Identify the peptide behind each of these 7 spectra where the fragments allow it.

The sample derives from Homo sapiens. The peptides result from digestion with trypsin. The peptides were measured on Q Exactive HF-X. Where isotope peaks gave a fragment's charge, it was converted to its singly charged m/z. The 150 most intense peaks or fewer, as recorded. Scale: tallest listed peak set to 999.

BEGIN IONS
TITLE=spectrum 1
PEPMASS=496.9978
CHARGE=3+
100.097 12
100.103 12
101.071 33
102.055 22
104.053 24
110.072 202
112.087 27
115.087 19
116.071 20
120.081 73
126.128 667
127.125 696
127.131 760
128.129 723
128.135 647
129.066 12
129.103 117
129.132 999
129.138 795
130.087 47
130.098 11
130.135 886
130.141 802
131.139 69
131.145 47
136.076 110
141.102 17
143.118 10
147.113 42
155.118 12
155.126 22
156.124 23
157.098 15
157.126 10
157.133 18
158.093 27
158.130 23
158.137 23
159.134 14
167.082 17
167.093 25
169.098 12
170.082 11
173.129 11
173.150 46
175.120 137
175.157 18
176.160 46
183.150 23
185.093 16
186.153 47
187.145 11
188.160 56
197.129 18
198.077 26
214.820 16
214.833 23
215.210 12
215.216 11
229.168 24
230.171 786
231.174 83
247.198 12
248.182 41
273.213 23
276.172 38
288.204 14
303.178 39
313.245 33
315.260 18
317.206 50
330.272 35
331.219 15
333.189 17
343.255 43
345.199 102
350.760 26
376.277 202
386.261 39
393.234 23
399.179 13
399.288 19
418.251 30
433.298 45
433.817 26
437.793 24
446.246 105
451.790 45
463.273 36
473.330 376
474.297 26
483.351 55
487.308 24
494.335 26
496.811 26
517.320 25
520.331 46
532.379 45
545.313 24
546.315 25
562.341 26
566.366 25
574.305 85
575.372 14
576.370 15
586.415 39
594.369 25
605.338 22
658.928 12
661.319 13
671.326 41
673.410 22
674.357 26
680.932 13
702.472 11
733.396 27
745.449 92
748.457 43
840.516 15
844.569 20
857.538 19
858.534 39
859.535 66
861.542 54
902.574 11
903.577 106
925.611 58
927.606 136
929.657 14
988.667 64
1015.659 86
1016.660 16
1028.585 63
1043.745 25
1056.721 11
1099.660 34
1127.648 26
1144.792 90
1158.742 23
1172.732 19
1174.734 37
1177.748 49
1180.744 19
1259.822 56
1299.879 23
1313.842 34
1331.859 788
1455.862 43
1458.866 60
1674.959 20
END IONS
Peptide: (+229.16)-DTVK(+229.16)IPK(+229.16) via the M+1 peak
ID confidence: almost certain
Mods: a TMT 6/10/11-plex tag on the N-terminus, a TMT 6/10/11-plex tag on K4 and a TMT 6/10/11-plex tag on K7; Molecular formula: C60[13C]12H125N12[15N]3O17; Protein: Epsin-2 (EPN2, O95208)
Fragment assignments:
| m/z | ion |
|---|---|
| 126.128 | tag reporter |
| 127.125 | tag reporter |
| 127.131 | tag reporter |
| 128.129 | tag reporter |
| 128.135 | tag reporter |
| 129.132 | tag reporter |
| 129.138 | tag reporter |
| 130.135 | tag reporter |
| 130.141 | tag reporter |
| 131.139 | tag reporter |
| 131.145 | tag reporter |
| 230.171 | tag ion |
| 231.174 | tag ion isotope |
| 317.206 | a1 |
| 345.199 | b1 |
| 376.277 | y1 |
| 418.251 | a2 |
| 446.246 | b2 |
| 451.790 | b4++ |
| 473.330 | y2 |
| 517.320 | a3 |
| 545.313 | b3 |
| 546.315 | b3 isotope |
| 586.415 | y3 |
| 902.574 | b4 |
| 903.577 | b4 isotope |
| 1015.659 | b5 |
| 1016.660 | b5 isotope |

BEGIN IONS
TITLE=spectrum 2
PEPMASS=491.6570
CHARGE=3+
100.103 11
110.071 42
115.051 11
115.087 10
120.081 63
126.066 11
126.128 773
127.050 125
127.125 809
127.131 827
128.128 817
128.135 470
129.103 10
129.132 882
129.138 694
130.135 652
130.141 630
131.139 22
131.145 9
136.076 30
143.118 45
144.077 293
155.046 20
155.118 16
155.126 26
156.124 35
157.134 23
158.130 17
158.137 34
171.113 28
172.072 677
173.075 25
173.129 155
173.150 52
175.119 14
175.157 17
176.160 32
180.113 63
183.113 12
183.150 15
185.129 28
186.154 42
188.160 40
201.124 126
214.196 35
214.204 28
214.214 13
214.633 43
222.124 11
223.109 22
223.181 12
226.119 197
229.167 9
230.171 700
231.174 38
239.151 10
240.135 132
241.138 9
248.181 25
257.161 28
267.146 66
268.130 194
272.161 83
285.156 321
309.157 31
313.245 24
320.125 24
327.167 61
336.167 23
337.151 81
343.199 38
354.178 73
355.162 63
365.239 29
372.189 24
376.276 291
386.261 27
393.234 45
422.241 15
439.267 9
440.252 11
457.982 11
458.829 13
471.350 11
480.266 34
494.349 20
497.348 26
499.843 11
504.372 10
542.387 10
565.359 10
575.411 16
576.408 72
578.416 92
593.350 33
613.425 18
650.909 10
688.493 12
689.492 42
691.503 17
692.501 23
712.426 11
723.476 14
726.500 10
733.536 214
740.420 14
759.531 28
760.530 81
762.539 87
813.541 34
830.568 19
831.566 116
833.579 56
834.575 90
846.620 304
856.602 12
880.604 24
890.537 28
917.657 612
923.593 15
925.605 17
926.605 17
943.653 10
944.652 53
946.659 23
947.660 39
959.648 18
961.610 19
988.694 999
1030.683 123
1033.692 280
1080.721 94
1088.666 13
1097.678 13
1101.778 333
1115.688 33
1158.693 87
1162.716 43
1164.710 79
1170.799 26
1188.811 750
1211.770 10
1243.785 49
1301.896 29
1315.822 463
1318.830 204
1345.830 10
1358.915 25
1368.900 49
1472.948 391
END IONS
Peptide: NGLSLAALK(+229.16)K(+229.16)
ID confidence: almost certain
Mods: a TMT 6/10/11-plex tag on K9 and a TMT 6/10/11-plex tag on K10; Molecular formula: C61[13C]8H123N15[15N]2O17; Protein: Histone H1.5 (H1-5, P16401)
Fragment assignments:
| m/z | ion |
|---|---|
| 126.128 | tag reporter |
| 127.125 | tag reporter |
| 127.131 | tag reporter |
| 128.128 | tag reporter |
| 128.135 | tag reporter |
| 129.132 | tag reporter |
| 129.138 | tag reporter |
| 130.135 | tag reporter |
| 130.141 | tag reporter |
| 131.139 | tag reporter |
| 131.145 | tag reporter |
| 143.118 | int GL-CO |
| 144.077 | a2 |
| 155.046 | b2-NH3 |
| 157.134 | int LA-CO |
| 171.113 | int GL |
| 172.072 | b2 |
| 173.075 | b2 isotope |
| 173.129 | int LS-CO |
| 183.113 | int LS-H2O |
| 185.129 | int LA |
| 201.124 | int LS |
| 230.171 | tag ion |
| 231.174 | tag ion isotope |
| 257.161 | a3 |
| 267.146 | b3-H2O |
| 268.130 | b3-NH3 |
| 272.161 | int SLA |
| 285.156 | b3 |
| 343.199 | int SLAA |
| 354.178 | b4-H2O |
| 355.162 | b4-NH3 |
| 372.189 | b4 |
| 376.276 | y1 |
| 471.350 | int LK(+229.16) |
| 542.387 | int ALK(+229.16) |
| 613.425 | int AALK(+229.16) |
| 733.536 | y2 |
| 846.620 | y3 |
| 917.657 | y4 |
| 988.694 | y5 |
| 1101.778 | y6 |
| 1170.799 | y7-H2O |
| 1188.811 | y7 |
| 1301.896 | y8 |
| 1358.915 | y9 |

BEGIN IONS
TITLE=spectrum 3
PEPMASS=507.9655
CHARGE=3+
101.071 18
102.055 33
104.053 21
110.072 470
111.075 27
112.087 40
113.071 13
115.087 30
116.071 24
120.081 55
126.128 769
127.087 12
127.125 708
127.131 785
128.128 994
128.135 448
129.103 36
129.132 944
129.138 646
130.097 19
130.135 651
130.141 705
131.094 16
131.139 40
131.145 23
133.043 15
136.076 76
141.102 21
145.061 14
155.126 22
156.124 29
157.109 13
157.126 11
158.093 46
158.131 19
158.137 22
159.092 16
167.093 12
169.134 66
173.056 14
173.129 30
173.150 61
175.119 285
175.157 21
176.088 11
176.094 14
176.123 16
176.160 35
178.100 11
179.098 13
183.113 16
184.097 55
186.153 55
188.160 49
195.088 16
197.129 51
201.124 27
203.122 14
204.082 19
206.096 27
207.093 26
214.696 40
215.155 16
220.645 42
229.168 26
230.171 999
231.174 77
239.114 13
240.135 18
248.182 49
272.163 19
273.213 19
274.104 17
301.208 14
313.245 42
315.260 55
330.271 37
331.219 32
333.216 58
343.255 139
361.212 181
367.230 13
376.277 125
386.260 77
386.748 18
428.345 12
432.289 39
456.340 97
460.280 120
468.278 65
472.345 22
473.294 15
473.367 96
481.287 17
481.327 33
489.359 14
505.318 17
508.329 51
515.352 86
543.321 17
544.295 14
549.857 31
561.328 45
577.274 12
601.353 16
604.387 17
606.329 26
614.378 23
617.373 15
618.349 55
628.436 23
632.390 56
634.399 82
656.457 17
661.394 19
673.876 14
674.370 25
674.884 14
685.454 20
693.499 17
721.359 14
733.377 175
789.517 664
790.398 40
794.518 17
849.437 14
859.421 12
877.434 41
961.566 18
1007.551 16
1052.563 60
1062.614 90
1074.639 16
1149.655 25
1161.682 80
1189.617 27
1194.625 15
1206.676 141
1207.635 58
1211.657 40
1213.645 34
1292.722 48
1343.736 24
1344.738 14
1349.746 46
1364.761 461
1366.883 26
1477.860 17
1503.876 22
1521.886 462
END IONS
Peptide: (+229.16)-MVTGN(+0.98)GSLK(+229.16)R
ID confidence: almost certain
Mods: a TMT 6/10/11-plex tag on the N-terminus, deamidation on N5 and a TMT 6/10/11-plex tag on K9; Molecular formula: C59[13C]8H118N16[15N]2O19S; Protein: DNA mismatch repair protein Msh6 (MSH6, P52701)
Fragment assignments:
| m/z | ion |
|---|---|
| 104.053 | imm. M |
| 112.087 | imm. R-NH3 |
| 126.128 | tag reporter |
| 127.125 | tag reporter |
| 127.131 | tag reporter |
| 128.128 | tag reporter |
| 128.135 | tag reporter |
| 129.132 | tag reporter |
| 129.138 | tag reporter |
| 130.135 | tag reporter |
| 130.141 | tag reporter |
| 131.139 | tag reporter |
| 131.145 | tag reporter |
| 157.109 | y1-H2O |
| 158.093 | y1-NH3 |
| 175.119 | y1 |
| 230.171 | tag ion |
| 231.174 | tag ion isotope |
| 274.104 | int TGN(+0.98) |
| 333.216 | a1 |
| 361.212 | b1 |
| 386.260 | y5-H2O++ |
| 386.748 | y5-NH3++ |
| 432.289 | a2 |
| 460.280 | b2 |
| 481.287 | y7++ |
| 515.352 | y2-NH3 |
| 543.321 | b3-H2O |
| 561.328 | b3 |
| 618.349 | b4 |
| 628.436 | y3-NH3 |
| 733.377 | b5 |
| 789.517 | y5 |
| 790.398 | b6 |
| 849.437 | a7 |
| 859.421 | b7-H2O |
| 877.434 | b7 |
| 961.566 | y7 |
| 1062.614 | y8 |
| 1161.682 | y9 |
| 1521.886 | parent |

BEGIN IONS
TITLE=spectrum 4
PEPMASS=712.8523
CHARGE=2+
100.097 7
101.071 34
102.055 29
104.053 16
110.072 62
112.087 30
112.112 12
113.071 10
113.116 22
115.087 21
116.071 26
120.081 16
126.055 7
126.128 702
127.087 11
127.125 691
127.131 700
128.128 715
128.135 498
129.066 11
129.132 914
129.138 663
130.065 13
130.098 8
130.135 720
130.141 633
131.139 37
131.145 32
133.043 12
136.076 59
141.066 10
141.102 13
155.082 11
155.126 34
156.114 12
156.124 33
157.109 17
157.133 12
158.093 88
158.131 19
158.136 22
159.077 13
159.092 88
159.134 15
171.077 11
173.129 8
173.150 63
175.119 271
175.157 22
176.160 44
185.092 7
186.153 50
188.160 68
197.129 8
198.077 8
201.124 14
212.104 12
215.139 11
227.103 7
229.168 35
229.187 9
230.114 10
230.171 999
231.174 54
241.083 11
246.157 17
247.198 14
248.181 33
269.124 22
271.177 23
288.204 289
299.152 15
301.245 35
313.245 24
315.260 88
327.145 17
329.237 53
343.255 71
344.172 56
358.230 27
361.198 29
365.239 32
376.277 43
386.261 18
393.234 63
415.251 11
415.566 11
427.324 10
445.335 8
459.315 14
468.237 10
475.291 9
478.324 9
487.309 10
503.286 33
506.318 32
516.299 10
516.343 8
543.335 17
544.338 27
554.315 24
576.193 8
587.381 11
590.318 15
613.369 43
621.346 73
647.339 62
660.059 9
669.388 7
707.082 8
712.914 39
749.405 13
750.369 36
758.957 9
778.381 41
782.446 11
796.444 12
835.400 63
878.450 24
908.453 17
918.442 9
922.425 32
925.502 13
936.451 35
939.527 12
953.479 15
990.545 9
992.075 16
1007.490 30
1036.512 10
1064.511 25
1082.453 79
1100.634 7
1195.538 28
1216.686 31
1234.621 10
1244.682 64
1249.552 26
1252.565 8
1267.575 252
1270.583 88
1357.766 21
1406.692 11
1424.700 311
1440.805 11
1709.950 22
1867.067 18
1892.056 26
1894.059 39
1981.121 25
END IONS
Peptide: (+229.16)-IC(+57.02)SGMGTQWR
ID confidence: almost certain
Mods: a TMT 6/10/11-plex tag on the N-terminus and carbamidomethylation on C2; Molecular formula: C57[13C]4H98N17[15N]O17S2; Protein: Fatty acid synthase (FASN, P49327)
Fragment assignments:
| m/z | ion |
|---|---|
| 101.071 | imm. Q |
| 104.053 | imm. M |
| 112.087 | imm. R-NH3 |
| 126.128 | tag reporter |
| 127.125 | tag reporter |
| 127.131 | tag reporter |
| 128.128 | tag reporter |
| 128.135 | tag reporter |
| 129.132 | tag reporter |
| 129.138 | tag reporter |
| 130.135 | tag reporter |
| 130.141 | tag reporter |
| 131.139 | tag reporter |
| 131.145 | tag reporter |
| 133.043 | imm. C(cam) |
| 157.109 | y1-H2O |
| 158.093 | y1-NH3 |
| 159.092 | imm. W |
| 175.119 | y1 |
| 230.171 | tag ion |
| 231.174 | tag ion isotope |
| 315.260 | a1 |
| 343.255 | b1 |
| 344.172 | y2-NH3 |
| 361.198 | y2 |
| 475.291 | a2 |
| 503.286 | b2 |
| 590.318 | b3 |
| 647.339 | b4 |
| 778.381 | b5 |
| 835.400 | b6 |
| 908.453 | a7 |
| 918.442 | b7-H2O |
| 922.425 | y8 |
| 936.451 | b7 |
| 1036.512 | a8 |
| 1064.511 | b8 |
| 1082.453 | y9 |
| 1424.700 | parent |

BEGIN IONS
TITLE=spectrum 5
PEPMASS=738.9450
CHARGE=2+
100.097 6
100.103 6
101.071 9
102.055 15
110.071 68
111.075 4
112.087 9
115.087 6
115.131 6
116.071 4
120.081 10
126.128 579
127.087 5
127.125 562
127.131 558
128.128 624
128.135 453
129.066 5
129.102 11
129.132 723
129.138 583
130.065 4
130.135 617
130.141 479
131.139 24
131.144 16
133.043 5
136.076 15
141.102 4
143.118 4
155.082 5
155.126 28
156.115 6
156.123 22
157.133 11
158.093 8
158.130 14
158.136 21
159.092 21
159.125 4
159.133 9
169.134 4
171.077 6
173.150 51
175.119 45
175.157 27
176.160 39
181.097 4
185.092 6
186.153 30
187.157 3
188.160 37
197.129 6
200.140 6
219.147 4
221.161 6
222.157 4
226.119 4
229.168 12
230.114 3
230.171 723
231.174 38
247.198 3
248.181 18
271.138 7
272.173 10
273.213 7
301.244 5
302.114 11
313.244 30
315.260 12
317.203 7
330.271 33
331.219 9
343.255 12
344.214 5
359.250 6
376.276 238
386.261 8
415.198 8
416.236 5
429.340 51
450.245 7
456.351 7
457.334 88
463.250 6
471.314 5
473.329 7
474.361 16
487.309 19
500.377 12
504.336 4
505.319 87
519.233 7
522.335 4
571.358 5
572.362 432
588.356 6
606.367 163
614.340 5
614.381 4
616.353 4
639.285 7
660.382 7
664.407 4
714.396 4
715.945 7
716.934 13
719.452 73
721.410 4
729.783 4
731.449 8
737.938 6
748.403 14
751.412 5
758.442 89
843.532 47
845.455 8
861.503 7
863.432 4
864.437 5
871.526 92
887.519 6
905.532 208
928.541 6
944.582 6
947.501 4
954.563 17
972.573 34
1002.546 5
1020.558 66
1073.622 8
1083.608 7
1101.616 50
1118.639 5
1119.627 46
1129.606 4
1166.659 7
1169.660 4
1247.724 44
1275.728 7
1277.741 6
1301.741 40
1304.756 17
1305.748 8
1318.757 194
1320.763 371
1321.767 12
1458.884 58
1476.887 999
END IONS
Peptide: K(+229.16)VDWLTEK(+229.16)
ID confidence: about even
Other contenders: (+229.16)-KVDWLTEK(+229.16) (about even)
The site of the modification is ambiguous.
Fragment assignments, taking the likeliest candidate:
| m/z | ion |
|---|---|
| 102.055 | imm. E |
| 126.128 | tag reporter |
| 127.125 | tag reporter |
| 127.131 | tag reporter |
| 128.128 | tag reporter |
| 128.135 | tag reporter |
| 129.132 | tag reporter |
| 129.138 | tag reporter |
| 130.135 | tag reporter |
| 130.141 | tag reporter |
| 131.139 | tag reporter |
| 131.144 | tag reporter |
| 159.092 | imm. W |
| 230.171 | tag ion |
| 231.174 | tag ion isotope |
| 330.271 | a1 |
| 359.250 | y1-NH3 |
| 376.276 | y1 |
| 415.198 | int DWL |
| 429.340 | a2 |
| 457.334 | b2 |
| 487.309 | y2-H2O |
| 505.319 | y2 |
| 572.362 | b3 |
| 588.356 | y3-H2O |
| 606.367 | y3 |
| 719.452 | y4 |
| 758.442 | b4 |
| 843.532 | a5 |
| 871.526 | b5 |
| 887.519 | y5-H2O |
| 905.532 | y5 |
| 944.582 | a6 |
| 954.563 | b6-H2O |
| 972.573 | b6 |
| 1002.546 | y6-H2O |
| 1020.558 | y6 |
| 1073.622 | a7 |
| 1083.608 | b7-H2O |
| 1101.616 | b7 |
| 1119.627 | y7 |
| 1476.887 | parent |

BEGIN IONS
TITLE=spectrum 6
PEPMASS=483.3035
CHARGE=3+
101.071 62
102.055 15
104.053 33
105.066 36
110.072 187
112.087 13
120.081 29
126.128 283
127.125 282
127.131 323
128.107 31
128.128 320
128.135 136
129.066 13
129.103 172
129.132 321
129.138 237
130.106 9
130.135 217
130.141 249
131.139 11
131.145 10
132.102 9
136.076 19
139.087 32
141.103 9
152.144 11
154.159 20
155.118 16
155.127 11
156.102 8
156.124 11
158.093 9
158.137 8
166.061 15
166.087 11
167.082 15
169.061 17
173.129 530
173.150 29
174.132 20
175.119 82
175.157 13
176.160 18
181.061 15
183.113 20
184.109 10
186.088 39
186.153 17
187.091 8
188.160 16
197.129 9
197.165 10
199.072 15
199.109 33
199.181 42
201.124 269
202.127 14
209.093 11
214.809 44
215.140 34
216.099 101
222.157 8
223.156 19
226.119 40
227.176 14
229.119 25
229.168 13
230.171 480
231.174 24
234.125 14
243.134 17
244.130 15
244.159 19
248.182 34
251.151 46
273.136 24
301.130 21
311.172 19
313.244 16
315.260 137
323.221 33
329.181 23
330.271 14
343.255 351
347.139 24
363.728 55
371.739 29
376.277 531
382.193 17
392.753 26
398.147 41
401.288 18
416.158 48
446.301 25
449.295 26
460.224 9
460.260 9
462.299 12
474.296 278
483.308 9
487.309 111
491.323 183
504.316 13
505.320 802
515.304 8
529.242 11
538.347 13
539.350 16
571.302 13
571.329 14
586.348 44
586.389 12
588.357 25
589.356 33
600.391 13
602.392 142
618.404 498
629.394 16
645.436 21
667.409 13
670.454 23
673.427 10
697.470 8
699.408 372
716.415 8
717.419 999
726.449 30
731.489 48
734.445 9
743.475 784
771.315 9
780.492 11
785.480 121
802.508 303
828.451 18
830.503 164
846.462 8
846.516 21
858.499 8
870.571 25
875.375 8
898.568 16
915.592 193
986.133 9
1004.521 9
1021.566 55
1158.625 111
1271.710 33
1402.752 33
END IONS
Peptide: IMK(+229.16)DILEK(+229.16)
ID confidence: almost certain
Mods: a TMT 6/10/11-plex tag on K3 and a TMT 6/10/11-plex tag on K8; Molecular formula: C60[13C]8H120N12[15N]2O17S; Protein: Heat shock protein HSP 90-alpha (HSP90AA1, P07900)
Fragment assignments:
| m/z | ion |
|---|---|
| 102.055 | imm. E |
| 104.053 | imm. M |
| 126.128 | tag reporter |
| 127.125 | tag reporter |
| 127.131 | tag reporter |
| 128.128 | tag reporter |
| 128.135 | tag reporter |
| 129.132 | tag reporter |
| 129.138 | tag reporter |
| 130.135 | tag reporter |
| 130.141 | tag reporter |
| 131.139 | tag reporter |
| 131.145 | tag reporter |
| 230.171 | tag ion |
| 231.174 | tag ion isotope |
| 244.159 | y2-H2O++ |
| 376.277 | y1 |
| 483.308 | parent+++ |
| 487.309 | y2-H2O |
| 505.320 | y2 |
| 600.391 | y3-H2O |
| 602.392 | b3 |
| 618.404 | y3 |
| 699.408 | b4-H2O |
| 717.419 | b4 |
| 731.489 | y4 |
| 802.508 | a5 |
| 830.503 | b5 |
| 846.516 | y5 |

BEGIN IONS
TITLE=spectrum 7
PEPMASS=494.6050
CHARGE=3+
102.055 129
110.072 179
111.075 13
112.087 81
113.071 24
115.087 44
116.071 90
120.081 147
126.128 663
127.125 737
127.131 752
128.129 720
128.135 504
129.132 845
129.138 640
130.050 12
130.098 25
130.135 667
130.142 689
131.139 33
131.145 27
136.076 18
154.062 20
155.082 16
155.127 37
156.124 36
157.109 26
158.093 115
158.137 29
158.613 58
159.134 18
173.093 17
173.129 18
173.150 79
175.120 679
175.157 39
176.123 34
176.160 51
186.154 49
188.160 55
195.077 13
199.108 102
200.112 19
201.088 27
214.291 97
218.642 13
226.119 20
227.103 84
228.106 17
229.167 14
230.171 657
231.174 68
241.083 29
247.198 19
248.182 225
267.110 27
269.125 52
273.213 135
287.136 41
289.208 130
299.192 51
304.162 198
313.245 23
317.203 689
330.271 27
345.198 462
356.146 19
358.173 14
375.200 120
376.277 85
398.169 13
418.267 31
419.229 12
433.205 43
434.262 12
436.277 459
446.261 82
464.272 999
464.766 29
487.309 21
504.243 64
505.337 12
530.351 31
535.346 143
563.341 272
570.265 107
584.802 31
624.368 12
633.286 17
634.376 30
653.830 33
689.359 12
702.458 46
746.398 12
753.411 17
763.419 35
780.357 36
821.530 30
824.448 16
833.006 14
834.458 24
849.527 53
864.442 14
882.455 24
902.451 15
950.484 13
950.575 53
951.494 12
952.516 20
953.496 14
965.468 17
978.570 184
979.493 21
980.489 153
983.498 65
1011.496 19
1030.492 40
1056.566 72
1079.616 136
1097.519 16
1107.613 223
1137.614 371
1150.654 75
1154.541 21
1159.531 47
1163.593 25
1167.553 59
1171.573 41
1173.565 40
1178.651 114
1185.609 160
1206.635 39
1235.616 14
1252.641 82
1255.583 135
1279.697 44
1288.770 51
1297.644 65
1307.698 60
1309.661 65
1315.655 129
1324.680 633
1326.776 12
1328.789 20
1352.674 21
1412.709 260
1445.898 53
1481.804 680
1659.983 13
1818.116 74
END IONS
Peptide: (+229.16)-N(+0.98)K(+229.16)FEEAER
ID confidence: almost certain
Mods: a TMT 6/10/11-plex tag on the N-terminus, deamidation on N1 and a TMT 6/10/11-plex tag on K2; Molecular formula: C59[13C]8H106N14[15N]2O21; Protein: Glucosidase 2 subunit beta (PRKCSH, P14314)
Fragment assignments:
| m/z | ion |
|---|---|
| 102.055 | imm. E |
| 112.087 | imm. R-NH3 |
| 120.081 | imm. F |
| 126.128 | tag reporter |
| 127.125 | tag reporter |
| 127.131 | tag reporter |
| 128.129 | tag reporter |
| 128.135 | tag reporter |
| 129.132 | tag reporter |
| 129.138 | tag reporter |
| 130.135 | tag reporter |
| 130.142 | tag reporter |
| 131.139 | tag reporter |
| 131.145 | tag reporter |
| 157.109 | y1-H2O |
| 158.093 | y1-NH3 |
| 175.120 | y1 |
| 176.123 | y1 isotope |
| 230.171 | tag ion |
| 231.174 | tag ion isotope |
| 287.136 | y2-NH3 |
| 304.162 | y2 |
| 317.203 | a1 |
| 345.198 | b1 |
| 358.173 | y3-NH3 |
| 375.200 | y3 |
| 504.243 | y4 |
| 633.286 | y5 |
| 634.376 | int K(+229.16)FE |
| 702.458 | b2 |
| 763.419 | int K(+229.16)FEE |
| 780.357 | y6 |
| 821.530 | a3 |
| 849.527 | b3 |
| 950.575 | a4 |
| 978.570 | b4 |
| 1079.616 | a5 |
| 1107.613 | b5 |
| 1137.614 | y7 |
| 1150.654 | a6 |
| 1178.651 | b6 |
| 1279.697 | a7 |
| 1307.698 | b7 |
| 1481.804 | parent |